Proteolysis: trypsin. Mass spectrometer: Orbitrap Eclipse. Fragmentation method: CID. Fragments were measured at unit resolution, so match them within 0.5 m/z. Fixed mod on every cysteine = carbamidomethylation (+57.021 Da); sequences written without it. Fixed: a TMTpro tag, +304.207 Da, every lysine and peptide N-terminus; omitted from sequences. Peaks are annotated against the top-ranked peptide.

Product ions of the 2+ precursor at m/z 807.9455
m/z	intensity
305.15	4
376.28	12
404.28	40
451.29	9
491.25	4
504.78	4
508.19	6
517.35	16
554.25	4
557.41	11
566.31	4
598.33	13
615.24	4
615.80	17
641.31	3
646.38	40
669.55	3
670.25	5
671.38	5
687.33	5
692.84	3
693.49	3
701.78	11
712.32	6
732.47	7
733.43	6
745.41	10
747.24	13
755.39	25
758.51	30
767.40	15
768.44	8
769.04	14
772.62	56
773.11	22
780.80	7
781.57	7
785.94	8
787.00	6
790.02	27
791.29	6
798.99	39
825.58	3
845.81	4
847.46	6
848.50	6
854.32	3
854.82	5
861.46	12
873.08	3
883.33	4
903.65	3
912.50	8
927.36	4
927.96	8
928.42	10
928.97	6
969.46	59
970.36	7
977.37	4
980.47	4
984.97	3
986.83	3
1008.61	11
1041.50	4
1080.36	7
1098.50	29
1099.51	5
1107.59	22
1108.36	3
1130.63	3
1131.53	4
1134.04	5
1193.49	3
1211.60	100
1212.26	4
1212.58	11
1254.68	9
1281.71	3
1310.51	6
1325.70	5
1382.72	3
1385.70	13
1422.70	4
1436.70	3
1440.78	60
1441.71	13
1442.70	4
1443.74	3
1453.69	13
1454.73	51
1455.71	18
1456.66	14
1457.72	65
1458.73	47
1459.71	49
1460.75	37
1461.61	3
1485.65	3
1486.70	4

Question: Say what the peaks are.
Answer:
376.28: a1
404.28: b1
491.25: y4-NH3
508.19: y4
517.35: b2
646.38: b3
798.99: p-H2O²⁺
861.46: b6
912.50: y8
969.46: y9
970.36: y9 M+1
1008.61: b7
1098.50: y10
1099.51: y10 M+1
1107.59: b8
1193.49: y11-H2O
1211.60: y11
1254.68: b9
1325.70: b10
1422.70: b11-H2O
1440.78: b11
1441.71: b11 M+1

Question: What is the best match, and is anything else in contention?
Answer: VLEGTGFVFADR
Certainty: confident
Alternative assignments: nothing close

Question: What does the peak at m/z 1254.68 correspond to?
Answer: m/z 1254.68 is identified as b9, representing the first 9 residues (VLEGTGFVF), charge 1+.

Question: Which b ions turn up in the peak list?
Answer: b1, b2, b3, b6, b7, b8, b9, b10 and b11.